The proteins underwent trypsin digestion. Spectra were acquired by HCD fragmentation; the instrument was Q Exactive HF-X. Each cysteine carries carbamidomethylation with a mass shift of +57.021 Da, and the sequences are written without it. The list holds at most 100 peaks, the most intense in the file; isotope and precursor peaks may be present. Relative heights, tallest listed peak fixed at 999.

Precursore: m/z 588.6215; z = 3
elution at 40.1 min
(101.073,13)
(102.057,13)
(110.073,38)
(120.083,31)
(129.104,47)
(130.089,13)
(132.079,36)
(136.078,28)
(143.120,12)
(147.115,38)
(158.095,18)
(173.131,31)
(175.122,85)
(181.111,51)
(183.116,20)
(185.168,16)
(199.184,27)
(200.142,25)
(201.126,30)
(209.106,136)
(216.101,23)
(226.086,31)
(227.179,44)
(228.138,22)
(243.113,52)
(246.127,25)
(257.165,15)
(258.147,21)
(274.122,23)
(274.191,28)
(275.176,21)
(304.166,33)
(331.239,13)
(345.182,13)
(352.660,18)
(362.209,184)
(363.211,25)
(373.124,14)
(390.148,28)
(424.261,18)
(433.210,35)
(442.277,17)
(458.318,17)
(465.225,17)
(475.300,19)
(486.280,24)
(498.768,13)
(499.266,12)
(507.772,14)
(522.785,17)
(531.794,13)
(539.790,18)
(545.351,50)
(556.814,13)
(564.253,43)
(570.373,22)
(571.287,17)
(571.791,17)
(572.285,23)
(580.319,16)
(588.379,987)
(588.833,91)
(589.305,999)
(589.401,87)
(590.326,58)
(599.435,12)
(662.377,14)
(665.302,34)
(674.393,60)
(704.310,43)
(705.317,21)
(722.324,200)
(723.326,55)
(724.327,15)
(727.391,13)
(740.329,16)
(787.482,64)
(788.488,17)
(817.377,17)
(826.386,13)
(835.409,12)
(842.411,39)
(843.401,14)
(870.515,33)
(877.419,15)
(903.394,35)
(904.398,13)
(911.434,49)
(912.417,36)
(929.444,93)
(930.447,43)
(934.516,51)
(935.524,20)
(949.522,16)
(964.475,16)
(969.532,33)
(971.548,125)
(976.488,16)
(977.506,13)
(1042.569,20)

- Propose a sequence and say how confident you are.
  LNDRVEDSIGTMEER 99%

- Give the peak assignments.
  102.06  imm. E
158.10  y1-NH3
175.12  y1
200.14  a2
228.14  b2
258.15  int. SIG
304.17  y2
352.66  y6-H2O 2+
433.21  y3
465.23  b8 2+
564.25  y4
665.30  y5
704.31  y6-H2O
705.32  y6-H2O M+1
722.32  y6
723.33  y6 M+1
724.33  y6 M+2
727.39  b6
817.38  y14-NH3 2+
835.41  y7
842.41  b7
911.43  b8-H2O
912.42  b8-NH3
929.44  b8
930.45  b8 M+1

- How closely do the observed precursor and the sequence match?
  Error +15.3 ppm vs. calculated m/z 588.6125.

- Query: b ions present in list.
  b2, b6, b7 and b8.